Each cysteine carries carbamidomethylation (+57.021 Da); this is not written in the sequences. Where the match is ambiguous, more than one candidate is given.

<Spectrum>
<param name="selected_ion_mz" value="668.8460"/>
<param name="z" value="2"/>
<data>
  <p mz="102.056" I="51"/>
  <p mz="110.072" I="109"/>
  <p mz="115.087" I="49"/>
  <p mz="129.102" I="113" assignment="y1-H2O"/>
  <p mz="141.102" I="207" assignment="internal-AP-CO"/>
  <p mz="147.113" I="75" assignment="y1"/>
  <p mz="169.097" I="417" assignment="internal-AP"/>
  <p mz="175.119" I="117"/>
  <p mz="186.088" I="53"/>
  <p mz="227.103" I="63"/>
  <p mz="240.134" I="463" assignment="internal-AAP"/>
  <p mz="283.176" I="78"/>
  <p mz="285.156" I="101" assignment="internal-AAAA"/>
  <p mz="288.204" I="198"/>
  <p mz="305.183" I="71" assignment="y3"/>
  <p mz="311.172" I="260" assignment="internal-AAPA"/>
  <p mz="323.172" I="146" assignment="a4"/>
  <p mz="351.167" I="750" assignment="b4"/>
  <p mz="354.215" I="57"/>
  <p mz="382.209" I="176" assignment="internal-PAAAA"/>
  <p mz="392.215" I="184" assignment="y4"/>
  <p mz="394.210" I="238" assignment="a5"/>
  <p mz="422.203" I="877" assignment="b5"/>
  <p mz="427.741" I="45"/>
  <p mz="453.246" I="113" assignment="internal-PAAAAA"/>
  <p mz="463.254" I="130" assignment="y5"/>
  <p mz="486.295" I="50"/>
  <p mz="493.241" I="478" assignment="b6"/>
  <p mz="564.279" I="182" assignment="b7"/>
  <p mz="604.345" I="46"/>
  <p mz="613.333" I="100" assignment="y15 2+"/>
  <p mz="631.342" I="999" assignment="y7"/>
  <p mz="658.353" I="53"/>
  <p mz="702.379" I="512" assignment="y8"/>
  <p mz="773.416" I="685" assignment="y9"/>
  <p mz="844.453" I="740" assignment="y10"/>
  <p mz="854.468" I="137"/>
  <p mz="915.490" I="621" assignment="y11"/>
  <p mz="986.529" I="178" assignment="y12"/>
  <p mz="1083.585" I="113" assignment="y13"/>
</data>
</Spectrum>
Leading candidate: [-17.0265]-QAAPAAAAAPAASGTK, probability 99%
Mods: cyclisation to pyroglutamate on the N-terminus | Elemental formula: C57H93N17O20 | Error: -0.6 ppm | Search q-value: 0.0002 | Species: Streptomyces rimosus | Order not shown by the fragments: P10-A11, G14-T15

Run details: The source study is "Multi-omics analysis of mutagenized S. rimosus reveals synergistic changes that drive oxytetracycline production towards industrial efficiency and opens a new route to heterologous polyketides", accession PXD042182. Organism of origin: Streptomyces rimosus subsp. rimosus. Sample conditions: material: cells. The peptides result from digestion with trypsin. These spectra were measured on Q Exactive HF. These are deconvoluted peaks, so an ion of higher charge, the precursor included, can appear at its 1+ m/z.